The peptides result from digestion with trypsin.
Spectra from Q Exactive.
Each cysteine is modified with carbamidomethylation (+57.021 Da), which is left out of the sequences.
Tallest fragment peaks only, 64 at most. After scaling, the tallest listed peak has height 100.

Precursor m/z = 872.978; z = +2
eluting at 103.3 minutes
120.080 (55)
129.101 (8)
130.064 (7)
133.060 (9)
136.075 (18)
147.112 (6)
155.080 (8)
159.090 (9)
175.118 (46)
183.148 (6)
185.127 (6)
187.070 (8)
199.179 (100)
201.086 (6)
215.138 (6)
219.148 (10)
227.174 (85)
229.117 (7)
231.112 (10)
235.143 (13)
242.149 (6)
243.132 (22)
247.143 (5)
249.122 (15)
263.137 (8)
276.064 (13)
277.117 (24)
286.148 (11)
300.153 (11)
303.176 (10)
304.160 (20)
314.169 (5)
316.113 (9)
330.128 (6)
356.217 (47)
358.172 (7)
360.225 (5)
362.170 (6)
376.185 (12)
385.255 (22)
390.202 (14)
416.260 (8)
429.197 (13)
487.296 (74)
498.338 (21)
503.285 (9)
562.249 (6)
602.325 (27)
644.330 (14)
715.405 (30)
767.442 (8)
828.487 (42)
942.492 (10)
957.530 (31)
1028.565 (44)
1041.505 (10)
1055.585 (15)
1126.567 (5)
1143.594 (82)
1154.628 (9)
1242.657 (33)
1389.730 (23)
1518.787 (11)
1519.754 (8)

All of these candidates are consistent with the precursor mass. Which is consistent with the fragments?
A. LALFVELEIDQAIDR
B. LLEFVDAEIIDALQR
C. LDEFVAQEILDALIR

Candidate B.

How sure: 0.99
Interpreted peaks: imm. F at 120.080, y1 at 175.118, internal-AL at 185.127, internal-DA at 187.070, a2 at 199.179, internal-AE at 201.086, internal-LE-CO at 215.138, internal-FV-CO at 219.148, b2 at 227.174, internal-ID at 229.117, internal-LQ at 242.149, internal-LE at 243.132, internal-FV at 247.143, internal-EF-CO at 249.122, internal-EF at 277.117, y2-NH3 at 286.148, internal-IDA at 300.153, y2 at 303.176, internal-AEI at 314.169, internal-DAE at 316.113, b3 at 356.217, internal-EFV-H2O at 358.172, internal-FVD at 362.170, internal-EFV at 376.185, internal-LEF at 390.202, y3 at 416.260, internal-DAEI at 429.197, y4 at 487.296, b4 at 503.285, y5 at 602.325, y6 at 715.405, y7 at 828.487, y8 at 957.530, y9 at 1028.565, y10-NH3 at 1126.567, y10 at 1143.594, y11 at 1242.657, y12 at 1389.730, y13 at 1518.787